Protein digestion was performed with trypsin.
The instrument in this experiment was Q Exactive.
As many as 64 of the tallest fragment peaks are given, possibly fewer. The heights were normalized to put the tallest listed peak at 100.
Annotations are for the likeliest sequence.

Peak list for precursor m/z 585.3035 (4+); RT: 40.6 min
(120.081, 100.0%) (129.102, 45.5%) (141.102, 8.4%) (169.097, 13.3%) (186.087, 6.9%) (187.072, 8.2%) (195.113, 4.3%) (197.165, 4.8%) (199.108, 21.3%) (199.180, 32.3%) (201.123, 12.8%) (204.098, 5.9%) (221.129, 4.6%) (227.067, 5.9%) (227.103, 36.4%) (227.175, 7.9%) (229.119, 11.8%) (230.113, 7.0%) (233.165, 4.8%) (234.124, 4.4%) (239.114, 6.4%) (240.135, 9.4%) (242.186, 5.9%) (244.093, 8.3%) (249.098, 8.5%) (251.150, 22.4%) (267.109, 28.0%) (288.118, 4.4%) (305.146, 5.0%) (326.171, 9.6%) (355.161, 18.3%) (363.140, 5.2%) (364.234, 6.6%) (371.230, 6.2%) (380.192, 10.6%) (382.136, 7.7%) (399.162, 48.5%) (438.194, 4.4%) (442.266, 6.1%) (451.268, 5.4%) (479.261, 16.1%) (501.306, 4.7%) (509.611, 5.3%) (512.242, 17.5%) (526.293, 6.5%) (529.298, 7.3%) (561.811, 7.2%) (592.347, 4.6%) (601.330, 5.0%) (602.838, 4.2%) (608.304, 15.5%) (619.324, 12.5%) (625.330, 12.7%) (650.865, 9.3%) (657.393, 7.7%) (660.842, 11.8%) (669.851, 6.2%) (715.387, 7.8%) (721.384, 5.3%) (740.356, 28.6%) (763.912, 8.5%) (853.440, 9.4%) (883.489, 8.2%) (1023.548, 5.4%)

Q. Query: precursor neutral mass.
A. From (m/z − 1.00728) × 4 we get 2337.185 Da.

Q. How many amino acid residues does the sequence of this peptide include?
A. A total of 21 residues.

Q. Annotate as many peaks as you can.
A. 120.081: Imm-F, 141.102: internal PA-28, 169.097: internal PA, 187.072: internal AD, 199.108: internal PE-28, 199.180: internal LL-28, 201.123: internal LD-28, 227.103: internal PE, 227.175: internal LL, 229.119: internal LD, 239.114: internal HE-28, 240.135: internal PAA, 242.186: b2, 244.093: y2-18, 249.098: internal HE-18, 251.150: internal LH, 267.109: internal HE, 288.118: internal EAS, 355.161: internal PAAD, 364.234: internal LLH, 371.230: b3, 380.192: internal LHE, 382.136: y3-17, 399.162: y3, 442.266: b4, 479.261: internal DLLH, 501.306: a5, 512.242: y4, 526.293: b10^2+, 529.298: b5, 561.811: b11^2+, 608.304: y5-17, 619.324: b12^2+, 625.330: y5, 657.393: b6, 660.842: b13-18^2+, 669.851: b13^2+, 740.356: y6, 853.440: y7, 883.489: b8

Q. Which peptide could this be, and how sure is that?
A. KLEASKPEPAADTFLDLLHEN
ID confidence: 0.99

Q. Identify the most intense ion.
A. m/z 120.081 is assigned as Imm-F, that is, the immonium ion of phenylalanine.